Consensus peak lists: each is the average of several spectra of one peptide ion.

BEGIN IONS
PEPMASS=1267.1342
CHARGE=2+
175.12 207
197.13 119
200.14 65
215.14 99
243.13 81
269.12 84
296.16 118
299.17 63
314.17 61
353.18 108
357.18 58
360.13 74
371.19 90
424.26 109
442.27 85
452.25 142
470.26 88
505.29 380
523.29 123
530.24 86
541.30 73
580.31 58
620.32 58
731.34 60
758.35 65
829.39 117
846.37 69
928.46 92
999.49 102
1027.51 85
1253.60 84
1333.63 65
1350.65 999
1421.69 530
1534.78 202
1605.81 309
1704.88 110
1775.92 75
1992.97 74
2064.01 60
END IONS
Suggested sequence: ELAGVAGC[Carbamidomethyl]AVAIAPPEMYIDMAKR (high, 99%)
Chemical formula: C110H181N29O33S3
Monoisotopic mass: 2532.2539 Da
Protein: Triosephosphate isomerase (tpiA, P0A858)
Residues: 29-52
Species: Escherichia coli
Peak assignments: 175.12 y1, 200.14 AK internal, 215.14 a2, 243.13 b2, 296.16 b3-H2O, 299.17 AGVA internal, 314.17 b3, 353.18 b4-H2O, 360.13 AGC[Carbamidomethyl]A internal, 371.19 b4, 442.27 a5, 452.25 b5-H2O, 470.26 b5, 505.29 y4, 523.29 b6-H2O, 541.30 b6, 580.31 b7-H2O, 620.32 y5, 731.34 PPEMYI internal, 758.35 b8, 829.39 b9, 928.46 b10, 999.49 b11, 1027.51 y8, 1253.60 y10, 1333.63 y11-NH3, 1350.65 y11, 1421.69 y12, 1534.78 y13, 1605.81 y14, 1704.88 y15, 1775.92 y16, 1992.97 y18, 2064.01 y19

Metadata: The biological source of the sample is Escherichia coli. Ions fragmented via HCD.